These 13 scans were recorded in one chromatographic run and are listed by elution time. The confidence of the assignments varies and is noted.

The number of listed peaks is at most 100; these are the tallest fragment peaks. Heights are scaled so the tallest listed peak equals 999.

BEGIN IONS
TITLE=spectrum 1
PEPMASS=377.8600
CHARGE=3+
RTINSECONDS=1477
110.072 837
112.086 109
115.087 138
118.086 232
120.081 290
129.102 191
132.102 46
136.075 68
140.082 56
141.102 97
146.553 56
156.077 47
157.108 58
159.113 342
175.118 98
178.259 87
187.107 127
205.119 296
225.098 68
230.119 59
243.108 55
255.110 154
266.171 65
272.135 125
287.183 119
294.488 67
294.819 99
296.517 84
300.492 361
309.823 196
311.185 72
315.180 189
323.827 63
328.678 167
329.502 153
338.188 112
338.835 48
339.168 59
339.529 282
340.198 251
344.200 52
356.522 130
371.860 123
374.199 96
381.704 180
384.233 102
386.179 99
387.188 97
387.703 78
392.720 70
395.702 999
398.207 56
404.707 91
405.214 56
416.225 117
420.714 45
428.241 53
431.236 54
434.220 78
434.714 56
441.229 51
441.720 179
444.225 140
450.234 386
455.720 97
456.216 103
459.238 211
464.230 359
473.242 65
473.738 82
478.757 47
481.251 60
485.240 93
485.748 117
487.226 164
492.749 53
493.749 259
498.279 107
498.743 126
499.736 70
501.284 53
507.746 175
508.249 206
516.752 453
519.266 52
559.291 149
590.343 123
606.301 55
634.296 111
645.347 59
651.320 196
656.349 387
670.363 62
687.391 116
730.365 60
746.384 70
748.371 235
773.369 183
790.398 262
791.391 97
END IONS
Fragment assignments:
118.086	y_1 +V
205.119	y_2 +S
498.279	y_4 +RH
645.347	y_5 +F
272.135	b_2 +DR
386.179	b_3 +N
487.226	b_4 +T
634.296	b_5 +F
790.398	b_6 +R
395.702	b_6++
464.230	b_7++ +H
507.746	b_8++ +S
187.107	y_2-H2O
481.251	y_4-NH3
255.110	b_2-NH3
773.369	b_6-NH3
387.188	b_6-NH3++
455.720	b_7-NH3++
498.743	b_8-H2O++
606.301	a_5
371.860	prec-H2O+++
519.266	internal RNTF
110.072	immonium H
112.086	immonium R-NH3
120.081	immonium F
508.249	b_8++ 13C
Putative peptide: DRNTFRHSV 99%
Modified residues: none

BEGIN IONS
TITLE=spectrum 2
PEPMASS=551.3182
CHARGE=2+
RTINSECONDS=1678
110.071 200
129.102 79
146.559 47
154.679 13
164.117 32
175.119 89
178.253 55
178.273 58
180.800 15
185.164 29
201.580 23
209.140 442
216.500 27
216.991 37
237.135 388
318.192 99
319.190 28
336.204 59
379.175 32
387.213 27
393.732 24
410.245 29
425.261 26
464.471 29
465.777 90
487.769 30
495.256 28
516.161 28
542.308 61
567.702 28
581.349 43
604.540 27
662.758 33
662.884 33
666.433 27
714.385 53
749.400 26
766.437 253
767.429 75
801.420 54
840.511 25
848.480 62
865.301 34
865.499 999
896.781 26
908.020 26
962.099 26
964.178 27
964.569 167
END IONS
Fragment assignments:
175.119	y_1 +R
425.261	y_3 +LH
581.349	y_5 +GV
766.437	y_7 +GQ
865.499	y_8 +V
964.569	y_9 +V
237.135	b_2 +HV
336.204	b_3 +V
749.400	y_7-NH3
848.480	y_8-NH3
318.192	b_3-H2O
387.213	b_8-NH3++
209.140	a_2
542.308	prec-H2O++
110.071	immonium H
Putative peptide: HVVGQGVLHR 99%
Modified residues: none

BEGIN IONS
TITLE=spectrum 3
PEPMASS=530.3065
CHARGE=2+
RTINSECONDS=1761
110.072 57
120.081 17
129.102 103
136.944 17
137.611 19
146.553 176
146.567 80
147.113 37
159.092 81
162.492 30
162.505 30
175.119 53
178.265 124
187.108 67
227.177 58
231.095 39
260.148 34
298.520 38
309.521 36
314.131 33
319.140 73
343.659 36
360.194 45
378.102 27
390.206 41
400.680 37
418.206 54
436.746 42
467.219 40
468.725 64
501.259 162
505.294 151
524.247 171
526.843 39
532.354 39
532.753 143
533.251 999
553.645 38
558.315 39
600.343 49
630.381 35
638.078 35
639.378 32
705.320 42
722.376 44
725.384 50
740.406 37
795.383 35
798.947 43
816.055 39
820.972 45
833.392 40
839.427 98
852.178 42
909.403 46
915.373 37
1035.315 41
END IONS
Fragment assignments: no assignments
Putative peptide: not identified

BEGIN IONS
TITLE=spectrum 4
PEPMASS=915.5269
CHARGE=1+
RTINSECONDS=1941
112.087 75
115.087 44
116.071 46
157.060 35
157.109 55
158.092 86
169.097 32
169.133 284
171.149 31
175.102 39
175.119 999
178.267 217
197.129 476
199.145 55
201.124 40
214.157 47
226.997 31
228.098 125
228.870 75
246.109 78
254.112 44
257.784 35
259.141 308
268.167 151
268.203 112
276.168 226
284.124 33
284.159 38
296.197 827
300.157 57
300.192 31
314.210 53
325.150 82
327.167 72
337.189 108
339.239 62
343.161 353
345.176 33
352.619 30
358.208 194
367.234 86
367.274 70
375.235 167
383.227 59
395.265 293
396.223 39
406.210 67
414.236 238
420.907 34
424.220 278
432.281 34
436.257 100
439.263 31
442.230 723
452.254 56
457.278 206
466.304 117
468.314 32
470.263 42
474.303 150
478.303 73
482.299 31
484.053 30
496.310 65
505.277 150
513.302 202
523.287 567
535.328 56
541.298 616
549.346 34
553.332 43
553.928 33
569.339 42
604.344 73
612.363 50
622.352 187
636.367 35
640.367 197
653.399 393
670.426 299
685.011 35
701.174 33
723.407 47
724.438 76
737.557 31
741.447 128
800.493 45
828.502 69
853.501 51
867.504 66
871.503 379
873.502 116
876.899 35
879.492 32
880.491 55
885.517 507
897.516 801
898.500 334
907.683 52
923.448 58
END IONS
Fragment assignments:
175.119	y_1 +R
276.168	y_2 +T
375.235	y_3 +V
474.303	y_4 +V
670.426	y_6 +PV
828.502	y_8 +SA
246.109	b_3 +SSA
343.161	b_4 +P
442.230	b_5 +V
541.298	b_6 +V
640.367	b_7 +V
157.109	y_1-H2O
457.278	y_4-NH3
653.399	y_6-NH3
724.438	y_7-NH3
325.150	b_4-H2O
424.220	b_5-H2O
523.287	b_6-H2O
622.352	b_7-H2O
723.407	b_8-H2O
414.236	a_5
513.302	a_6
897.516	prec-H2O
898.500	prec-NH3
169.097	internal AP
169.133	internal PV-CO
171.149	internal VV-CO
197.129	internal PV
199.145	internal VV
201.124	internal VT
268.167	internal APV
296.197	internal PVV
300.192	internal VVT
367.234	internal APVV
395.265	internal PVVV
496.310	internal PVVVT
112.087	immonium R-NH3
Putative peptide: SSAPVVVTR 99%
Modified residues: none

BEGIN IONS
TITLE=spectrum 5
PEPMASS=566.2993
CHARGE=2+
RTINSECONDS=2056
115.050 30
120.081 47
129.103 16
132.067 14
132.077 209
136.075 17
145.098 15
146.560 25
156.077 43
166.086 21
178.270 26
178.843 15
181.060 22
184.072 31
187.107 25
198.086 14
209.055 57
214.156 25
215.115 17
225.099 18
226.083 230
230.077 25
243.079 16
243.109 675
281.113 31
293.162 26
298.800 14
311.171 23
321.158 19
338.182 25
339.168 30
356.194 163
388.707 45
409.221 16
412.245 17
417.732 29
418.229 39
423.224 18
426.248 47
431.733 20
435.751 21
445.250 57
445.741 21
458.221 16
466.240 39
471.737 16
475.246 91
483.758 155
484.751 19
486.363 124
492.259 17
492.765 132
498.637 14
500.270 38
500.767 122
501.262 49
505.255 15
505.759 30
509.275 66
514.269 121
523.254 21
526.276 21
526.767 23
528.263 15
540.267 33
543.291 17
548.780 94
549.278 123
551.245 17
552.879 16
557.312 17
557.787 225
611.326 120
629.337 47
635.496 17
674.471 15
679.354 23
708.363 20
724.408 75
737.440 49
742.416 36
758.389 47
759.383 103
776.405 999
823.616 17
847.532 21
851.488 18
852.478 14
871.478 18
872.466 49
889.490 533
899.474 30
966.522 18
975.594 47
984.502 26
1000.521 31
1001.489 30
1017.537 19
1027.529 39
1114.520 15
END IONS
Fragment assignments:
166.086	y_1 +F
281.113	y_2 +D
523.254	y_4 +KN
679.354	y_5 +R
776.405	y_6 +P
388.707	y_6++
889.490	y_7 +L
445.250	y_7++
1017.537	y_8 +Q
509.275	y_8++
243.109	b_2 +NQ
356.194	b_3 +L
737.440	b_6 +PRK
851.488	b_7 +N
426.248	b_7++
966.522	b_8 +D
483.758	b_8++
758.389	y_6-H2O
759.383	y_6-NH3
871.478	y_7-H2O
872.466	y_7-NH3
1000.521	y_8-NH3
500.270	y_8-H2O++
500.767	y_8-NH3++
225.099	b_2-H2O
226.083	b_2-NH3
338.182	b_3-H2O
339.168	b_3-NH3
417.732	b_7-NH3++
475.246	b_8-NH3++
215.115	a_2
557.787	prec-NH3++
230.077	internal ND
611.326	internal PRKND
120.081	immonium F
Putative peptide: NQLPRKNDF 99%
Modified residues: none

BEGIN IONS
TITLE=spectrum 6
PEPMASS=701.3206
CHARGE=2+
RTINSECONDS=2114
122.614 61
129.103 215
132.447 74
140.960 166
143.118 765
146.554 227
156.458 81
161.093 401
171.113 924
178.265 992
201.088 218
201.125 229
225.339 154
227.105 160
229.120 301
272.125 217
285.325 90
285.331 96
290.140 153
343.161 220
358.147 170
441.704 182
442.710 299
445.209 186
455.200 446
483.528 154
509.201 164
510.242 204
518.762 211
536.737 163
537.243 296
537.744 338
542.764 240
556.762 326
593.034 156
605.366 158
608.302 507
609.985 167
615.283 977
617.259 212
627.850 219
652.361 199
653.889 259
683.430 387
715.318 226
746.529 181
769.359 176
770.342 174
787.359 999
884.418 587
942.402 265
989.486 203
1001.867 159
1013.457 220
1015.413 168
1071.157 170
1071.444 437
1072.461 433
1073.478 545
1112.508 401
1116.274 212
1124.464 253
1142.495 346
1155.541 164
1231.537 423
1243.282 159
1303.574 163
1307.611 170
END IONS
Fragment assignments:
161.093	y_2 +AA
290.140	y_3 +E
615.283	y_6 +PPM
1231.537	y_12
171.113	b_2 +VA
343.161	b_4 +GD
787.359	b_8
884.418	b_9 +P
442.710	b_9++
1112.508	b_11 +PM
556.762	b_11++
272.125	y_3-H2O
769.359	b_8-H2O
770.342	b_8-NH3
143.118	a_2
358.147	internal PME
445.209	internal DSKN
455.200	internal PPME
Putative peptide: VAGDSKNDPPMEAA 90%
Modified residues: none

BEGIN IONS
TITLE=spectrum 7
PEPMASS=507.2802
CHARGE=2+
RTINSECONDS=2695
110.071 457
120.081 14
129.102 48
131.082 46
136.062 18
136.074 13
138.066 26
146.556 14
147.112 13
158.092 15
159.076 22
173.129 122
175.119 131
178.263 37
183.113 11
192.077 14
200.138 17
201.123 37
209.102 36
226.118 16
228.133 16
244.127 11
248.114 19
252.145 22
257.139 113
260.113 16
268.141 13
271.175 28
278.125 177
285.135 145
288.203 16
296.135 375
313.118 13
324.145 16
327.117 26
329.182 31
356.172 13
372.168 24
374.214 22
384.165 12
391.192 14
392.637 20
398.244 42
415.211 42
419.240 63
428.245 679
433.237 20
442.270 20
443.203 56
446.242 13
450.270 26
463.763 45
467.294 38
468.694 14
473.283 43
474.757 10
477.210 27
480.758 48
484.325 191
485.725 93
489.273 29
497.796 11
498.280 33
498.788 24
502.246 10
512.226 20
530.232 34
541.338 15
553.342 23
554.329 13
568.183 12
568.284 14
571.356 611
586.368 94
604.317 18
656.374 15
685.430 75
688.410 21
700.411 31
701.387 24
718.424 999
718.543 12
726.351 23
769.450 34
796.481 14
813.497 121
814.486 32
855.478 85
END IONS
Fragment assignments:
175.119	y_1 +R
288.203	y_2 +L
484.325	y_4 +PV
571.356	y_5 +S
718.424	y_6 +F
855.478	y_7 +H
428.245	y_7++
463.763	y_8++ +A
159.076	b_2 +SA
296.135	b_3 +H
443.203	b_4 +F
530.232	b_5 +S
726.351	b_7 +PV
158.092	y_1-NH3
271.175	y_2-NH3
467.294	y_4-NH3
553.342	y_5-H2O
554.329	y_5-NH3
700.411	y_6-H2O
419.240	y_7-H2O++
278.125	b_3-H2O
512.226	b_5-H2O
131.082	a_2
268.141	a_3
415.211	a_4
209.102	internal AH
257.139	internal HF-CO
285.135	internal HF
356.172	internal AHF
372.168	internal HFS
110.071	immonium H
120.081	immonium F
Putative peptide: SAHFSPVLR 99%
Modified residues: none

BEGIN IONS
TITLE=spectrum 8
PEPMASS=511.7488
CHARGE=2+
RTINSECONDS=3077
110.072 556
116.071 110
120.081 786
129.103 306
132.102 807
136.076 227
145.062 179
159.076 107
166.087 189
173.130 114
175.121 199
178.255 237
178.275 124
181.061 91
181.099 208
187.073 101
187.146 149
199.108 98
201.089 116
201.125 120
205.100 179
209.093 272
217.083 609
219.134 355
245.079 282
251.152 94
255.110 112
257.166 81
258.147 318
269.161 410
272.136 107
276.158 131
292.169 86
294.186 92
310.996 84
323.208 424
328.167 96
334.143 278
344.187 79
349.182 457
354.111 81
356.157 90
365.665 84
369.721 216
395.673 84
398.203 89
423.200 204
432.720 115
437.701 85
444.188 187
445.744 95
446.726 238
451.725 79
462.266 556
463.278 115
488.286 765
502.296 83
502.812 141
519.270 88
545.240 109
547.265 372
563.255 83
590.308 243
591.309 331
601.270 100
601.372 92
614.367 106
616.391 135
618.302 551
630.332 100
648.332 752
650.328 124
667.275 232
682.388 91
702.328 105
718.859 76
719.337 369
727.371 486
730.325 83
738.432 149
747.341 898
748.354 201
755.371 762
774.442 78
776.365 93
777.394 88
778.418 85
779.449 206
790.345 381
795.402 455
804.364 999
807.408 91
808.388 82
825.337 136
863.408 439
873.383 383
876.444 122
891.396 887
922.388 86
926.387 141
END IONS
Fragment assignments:
132.102	y_1 +L
219.134	y_2 +S
276.158	y_3 +G
272.136	b_2 +DR
547.265	b_4 +FQ
618.302	b_5 +A
747.341	b_6 +E
804.364	b_7 +G
891.396	b_8 +S
201.125	y_2-H2O
258.147	y_3-H2O
255.110	b_2-NH3
601.270	b_5-NH3
730.325	b_6-NH3
365.665	b_6-NH3++
873.383	b_8-H2O
519.270	a_4
590.308	a_5
776.365	a_7
863.408	a_8
120.081	immonium F
Putative peptide: DRFQAEGSL 95%
Modified residues: none

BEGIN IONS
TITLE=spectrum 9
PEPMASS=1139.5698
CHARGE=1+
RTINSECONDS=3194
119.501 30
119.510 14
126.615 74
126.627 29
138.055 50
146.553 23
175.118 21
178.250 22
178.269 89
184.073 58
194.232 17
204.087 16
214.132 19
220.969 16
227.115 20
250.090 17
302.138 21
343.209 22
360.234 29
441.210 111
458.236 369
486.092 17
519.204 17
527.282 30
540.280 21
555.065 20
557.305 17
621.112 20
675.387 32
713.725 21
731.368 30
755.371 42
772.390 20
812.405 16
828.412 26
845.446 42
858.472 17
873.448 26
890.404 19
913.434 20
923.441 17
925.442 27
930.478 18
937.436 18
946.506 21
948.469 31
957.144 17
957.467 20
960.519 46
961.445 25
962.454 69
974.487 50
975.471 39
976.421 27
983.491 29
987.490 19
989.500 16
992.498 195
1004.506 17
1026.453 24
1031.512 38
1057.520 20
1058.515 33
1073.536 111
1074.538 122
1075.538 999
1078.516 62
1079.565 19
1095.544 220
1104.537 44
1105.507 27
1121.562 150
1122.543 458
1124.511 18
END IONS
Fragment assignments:
343.209	b_3 +RSV
458.236	b_4 +D
557.305	b_5 +V
772.390	b_7 +TN
873.448	b_8 +T
974.487	b_9 +T
540.280	b_5-NH3
755.371	b_7-NH3
957.467	b_9-NH3
845.446	a_8
1121.562	prec-H2O
1122.543	prec-NH3
Putative peptide: RSVDVTNTTF 99%
Modified residues: none

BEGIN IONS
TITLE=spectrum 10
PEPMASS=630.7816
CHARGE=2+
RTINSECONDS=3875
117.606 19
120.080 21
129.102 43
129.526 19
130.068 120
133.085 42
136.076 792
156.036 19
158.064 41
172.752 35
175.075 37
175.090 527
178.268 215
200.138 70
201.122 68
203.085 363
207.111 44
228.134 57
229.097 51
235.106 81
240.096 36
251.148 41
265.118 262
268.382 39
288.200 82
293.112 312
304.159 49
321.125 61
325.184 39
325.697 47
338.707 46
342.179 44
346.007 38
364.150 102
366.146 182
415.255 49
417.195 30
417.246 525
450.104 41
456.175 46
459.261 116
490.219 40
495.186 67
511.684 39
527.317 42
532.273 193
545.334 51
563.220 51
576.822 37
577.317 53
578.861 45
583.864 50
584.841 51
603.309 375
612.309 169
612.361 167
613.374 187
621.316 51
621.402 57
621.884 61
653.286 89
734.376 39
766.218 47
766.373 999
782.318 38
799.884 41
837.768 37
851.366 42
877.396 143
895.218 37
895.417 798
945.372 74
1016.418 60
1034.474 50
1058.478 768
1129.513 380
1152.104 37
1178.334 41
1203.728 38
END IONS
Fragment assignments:
288.200	y_2 +RL
417.246	y_3 +E
532.273	y_4 +D
603.309	y_5 +A
766.373	y_6 +Y
895.417	y_7 +E
1058.478	y_8 +Y
1129.513	y_9 +A
203.085	b_2 +MA
366.146	b_3 +Y
495.186	b_4 +E
877.396	y_7-H2O
175.090	a_2
207.111	internal AY-CO
235.106	internal AY
265.118	internal YE-CO
293.112	internal YE
364.150	internal AYE
456.175	internal YEY
136.076	immonium Y
Putative peptide: MAYEYADERL 99%
Modified residues: none

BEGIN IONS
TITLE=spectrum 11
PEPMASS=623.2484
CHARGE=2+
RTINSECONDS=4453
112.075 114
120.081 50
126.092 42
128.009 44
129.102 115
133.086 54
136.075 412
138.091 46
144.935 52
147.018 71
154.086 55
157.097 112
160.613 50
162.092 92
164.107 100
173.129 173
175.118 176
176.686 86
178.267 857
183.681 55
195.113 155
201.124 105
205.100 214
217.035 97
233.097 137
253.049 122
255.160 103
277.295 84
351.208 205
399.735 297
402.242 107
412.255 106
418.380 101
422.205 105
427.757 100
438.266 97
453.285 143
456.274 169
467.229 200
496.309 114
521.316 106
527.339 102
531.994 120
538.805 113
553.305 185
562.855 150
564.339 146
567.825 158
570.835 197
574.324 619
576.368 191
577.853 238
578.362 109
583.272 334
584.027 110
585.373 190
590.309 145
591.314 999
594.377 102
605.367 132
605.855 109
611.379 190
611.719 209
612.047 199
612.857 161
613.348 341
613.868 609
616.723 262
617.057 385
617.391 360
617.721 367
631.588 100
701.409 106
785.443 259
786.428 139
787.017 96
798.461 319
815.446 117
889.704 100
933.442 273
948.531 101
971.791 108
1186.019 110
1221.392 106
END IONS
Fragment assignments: no assignments
Putative peptide: no peptide assigned

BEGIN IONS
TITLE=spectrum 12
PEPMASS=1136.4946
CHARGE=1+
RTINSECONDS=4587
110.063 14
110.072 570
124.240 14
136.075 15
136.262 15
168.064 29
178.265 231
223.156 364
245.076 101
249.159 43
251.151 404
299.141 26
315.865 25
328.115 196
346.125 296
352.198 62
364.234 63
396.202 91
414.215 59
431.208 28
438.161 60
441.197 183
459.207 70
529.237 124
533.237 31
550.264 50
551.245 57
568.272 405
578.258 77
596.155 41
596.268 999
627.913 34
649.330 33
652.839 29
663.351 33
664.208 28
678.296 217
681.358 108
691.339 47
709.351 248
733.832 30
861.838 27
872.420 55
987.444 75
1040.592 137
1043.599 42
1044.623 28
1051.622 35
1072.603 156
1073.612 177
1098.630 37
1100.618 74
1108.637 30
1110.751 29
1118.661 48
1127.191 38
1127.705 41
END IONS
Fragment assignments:
678.296	y_5
245.076	b_2 +DE
346.125	b_3 +T
459.207	b_4 +I
596.268	b_5 +H
709.351	b_6 +I
872.420	b_7 +Y
987.444	b_8 +D
441.197	b_4-H2O
578.258	b_5-H2O
691.339	b_6-H2O
568.272	a_5
681.358	a_6
223.156	internal IH-CO
251.151	internal IH
352.198	internal TIH
364.234	internal IHI
414.215	internal HIY
529.237	internal HIYD
110.072	immonium H
136.075	immonium Y
Putative peptide: DETIHIYDM 99%
Modified residues: none

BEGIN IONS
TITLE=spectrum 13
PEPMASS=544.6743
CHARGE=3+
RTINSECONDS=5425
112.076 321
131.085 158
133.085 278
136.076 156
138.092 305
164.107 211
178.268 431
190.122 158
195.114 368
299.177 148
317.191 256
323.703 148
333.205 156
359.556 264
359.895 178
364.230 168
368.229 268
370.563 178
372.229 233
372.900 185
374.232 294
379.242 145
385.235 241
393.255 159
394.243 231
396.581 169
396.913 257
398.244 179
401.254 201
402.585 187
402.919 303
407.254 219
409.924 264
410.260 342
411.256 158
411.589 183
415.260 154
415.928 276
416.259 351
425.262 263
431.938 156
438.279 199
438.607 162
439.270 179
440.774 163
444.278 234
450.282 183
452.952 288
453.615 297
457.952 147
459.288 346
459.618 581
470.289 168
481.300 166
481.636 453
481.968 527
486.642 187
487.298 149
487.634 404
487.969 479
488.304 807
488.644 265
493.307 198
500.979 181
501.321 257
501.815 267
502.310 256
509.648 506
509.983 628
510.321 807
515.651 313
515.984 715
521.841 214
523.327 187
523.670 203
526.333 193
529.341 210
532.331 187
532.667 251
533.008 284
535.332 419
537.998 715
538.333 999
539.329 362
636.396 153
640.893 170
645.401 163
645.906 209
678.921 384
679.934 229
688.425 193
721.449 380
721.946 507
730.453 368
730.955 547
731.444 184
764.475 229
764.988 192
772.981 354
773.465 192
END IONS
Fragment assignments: no assignments
Putative peptide: not identified

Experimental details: Sampled organism(s): Homo sapiens. Sample conditions: clinical group: acute myeloid leukemia; extract: HLA-bound peptides (immunoprecipitation). The workflow contained no protease digestion step. The fragments were produced by HCD.